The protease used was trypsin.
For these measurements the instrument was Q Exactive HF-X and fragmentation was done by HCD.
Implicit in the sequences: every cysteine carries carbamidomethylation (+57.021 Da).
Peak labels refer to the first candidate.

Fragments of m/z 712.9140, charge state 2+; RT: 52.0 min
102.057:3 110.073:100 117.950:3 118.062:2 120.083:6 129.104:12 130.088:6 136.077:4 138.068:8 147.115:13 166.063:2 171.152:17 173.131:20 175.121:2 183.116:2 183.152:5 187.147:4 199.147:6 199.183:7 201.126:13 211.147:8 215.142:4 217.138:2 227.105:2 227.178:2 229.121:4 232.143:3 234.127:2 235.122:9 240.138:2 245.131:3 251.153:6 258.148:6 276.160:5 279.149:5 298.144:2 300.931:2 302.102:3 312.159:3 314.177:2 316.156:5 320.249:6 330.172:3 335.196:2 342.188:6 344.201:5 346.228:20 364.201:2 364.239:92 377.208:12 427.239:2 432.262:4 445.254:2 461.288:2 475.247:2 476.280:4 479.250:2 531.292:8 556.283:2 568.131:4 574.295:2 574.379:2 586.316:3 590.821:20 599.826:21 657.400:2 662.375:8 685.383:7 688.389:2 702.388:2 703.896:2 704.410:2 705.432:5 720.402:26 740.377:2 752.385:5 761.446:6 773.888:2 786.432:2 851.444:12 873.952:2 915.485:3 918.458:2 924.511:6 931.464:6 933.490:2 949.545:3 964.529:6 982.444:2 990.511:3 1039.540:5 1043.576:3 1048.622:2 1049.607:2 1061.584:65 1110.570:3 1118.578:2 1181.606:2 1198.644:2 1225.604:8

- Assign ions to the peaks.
  147.115: y1
276.160: y2
377.208: y3
476.280: y4
720.402: y6
851.444: y7
964.529: y8
1061.584: y9
531.292: y9++
1198.644: y10
599.826: y10++
227.178: b2
364.239: b3
461.288: b4
574.379: b5
949.545: b8
1048.622: b9
129.104: y1-H2O
130.088: y1-NH3
258.148: y2-H2O
702.388: y6-H2O
1043.576: y9-H2O
590.821: y10-H2O++
346.228: b3-H2O
199.183: a2
183.152: int PI-CO
211.147: int PI
217.138: int PF-CO
235.122: int HP
245.131: int PF
251.153: int LH
312.159: int VTE-H2O
330.172: int VTE
342.188: int PIM
344.201: int PFV
445.254: int PFVT
475.247: int MPFV
479.250: int HPIM
574.295: int PFVTE
586.316: int PIMPF
685.383: int PIMPFV
102.057: imm. E
110.073: imm. H
120.083: imm. F

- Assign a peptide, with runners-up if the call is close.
  LLHPIMPFVTEK
How sure: 0.99
Apparently also in the isolation window: SIDADYVMVTVGR (2+), giving y1 175.121, b2 201.126, y2 232.143, b3 316.156, y4 432.262, y6 662.375, y7 761.446, y8 924.511, y9 1039.540, y10 1110.570, y11 1225.604